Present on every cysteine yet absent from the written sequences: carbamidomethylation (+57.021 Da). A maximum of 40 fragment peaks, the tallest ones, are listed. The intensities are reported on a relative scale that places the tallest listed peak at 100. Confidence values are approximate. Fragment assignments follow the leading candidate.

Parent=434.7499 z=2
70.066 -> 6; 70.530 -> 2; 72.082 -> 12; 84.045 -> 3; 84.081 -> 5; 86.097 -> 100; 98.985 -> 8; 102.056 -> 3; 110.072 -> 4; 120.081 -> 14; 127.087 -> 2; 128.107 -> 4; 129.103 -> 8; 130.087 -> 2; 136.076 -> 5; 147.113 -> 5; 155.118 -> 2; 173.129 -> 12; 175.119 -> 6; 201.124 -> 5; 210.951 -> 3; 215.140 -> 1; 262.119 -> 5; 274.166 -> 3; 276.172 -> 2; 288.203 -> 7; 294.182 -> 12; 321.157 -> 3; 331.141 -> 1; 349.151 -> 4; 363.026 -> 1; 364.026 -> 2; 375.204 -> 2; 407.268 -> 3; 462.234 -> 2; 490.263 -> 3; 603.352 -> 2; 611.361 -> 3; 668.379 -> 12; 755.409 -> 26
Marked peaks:
- 84.081: immonium K-NH3
- 86.097: immonium L/I
- 120.081: immonium F
- 129.103: y(1)-H2O
- 130.087: y(1)-NH3
- 147.113: y(1)
- 173.129: a(2)
- 201.124: b(2)
- 262.119: internal GGF
- 276.172: y(2)-H2O
- 294.182: y(2)
- 349.151: internal SGGF
- 375.204: internal GGFL
- 407.268: y(3)
- 462.234: b(5)
- 611.361: y(5)
- 668.379: y(6)
- 755.409: y(7)
Rank 1: LSGGFLFK [99%]
Monoisotopic mass: 867.4854 Da | Precursor error: -0.2 ppm | Intensity explained: 73% | Bonds covered: 6 of 7 | Neutral mass: 867.485 Da | Residues whose order the peaks leave open: G4-F5

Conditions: The origin of the sample is Enterobacter cloacae. Recorded for this sample: strain: ATCC 23355; material: cell lysate; extract: streptavidin enrichment of click-labelled proteins. Proteins were proteolysed with trypsin. Instrument used: Q Exactive Plus. Multiply charged fragments may be listed at their singly charged m/z, since the data were charge-deconvoluted.